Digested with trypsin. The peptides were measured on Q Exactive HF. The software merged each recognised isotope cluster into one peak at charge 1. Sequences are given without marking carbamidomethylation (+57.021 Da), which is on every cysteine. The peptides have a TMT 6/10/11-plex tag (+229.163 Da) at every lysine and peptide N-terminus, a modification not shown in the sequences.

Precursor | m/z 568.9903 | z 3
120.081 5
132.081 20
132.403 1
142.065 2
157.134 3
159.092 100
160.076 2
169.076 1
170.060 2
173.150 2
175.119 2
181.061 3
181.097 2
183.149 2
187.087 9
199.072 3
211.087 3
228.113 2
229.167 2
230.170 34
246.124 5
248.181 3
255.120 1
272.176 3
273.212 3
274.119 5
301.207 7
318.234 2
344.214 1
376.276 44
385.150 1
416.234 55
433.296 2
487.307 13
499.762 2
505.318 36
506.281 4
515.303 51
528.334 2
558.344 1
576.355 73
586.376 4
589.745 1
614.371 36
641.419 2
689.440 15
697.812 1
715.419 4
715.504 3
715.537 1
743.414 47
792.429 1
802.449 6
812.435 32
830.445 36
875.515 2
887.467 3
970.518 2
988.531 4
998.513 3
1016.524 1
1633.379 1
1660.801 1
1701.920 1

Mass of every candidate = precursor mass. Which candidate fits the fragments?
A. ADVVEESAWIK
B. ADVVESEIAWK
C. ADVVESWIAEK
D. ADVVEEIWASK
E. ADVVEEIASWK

C, which is ADVVESWIAEK.

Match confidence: 0.99
What each peak is: 159.092 -> W immonium | 230.170 -> tag ion | 246.124 -> SW-28 internal | 273.212 -> a1 | 274.119 -> SW internal | 301.207 -> b1 | 376.276 -> y1 | 416.234 -> b2 | 487.307 -> a3 | 505.318 -> y2 | 515.303 -> b3 | 558.344 -> y3-18 | 576.355 -> y3 | 586.376 -> a4 | 614.371 -> b4 | 689.440 -> y4 | 715.419 -> a5 | 743.414 -> b5 | 802.449 -> a6 | 812.435 -> b6-18 | 830.445 -> b6 | 875.515 -> y5 | 988.531 -> a7 | 998.513 -> b7-18 | 1016.524 -> b7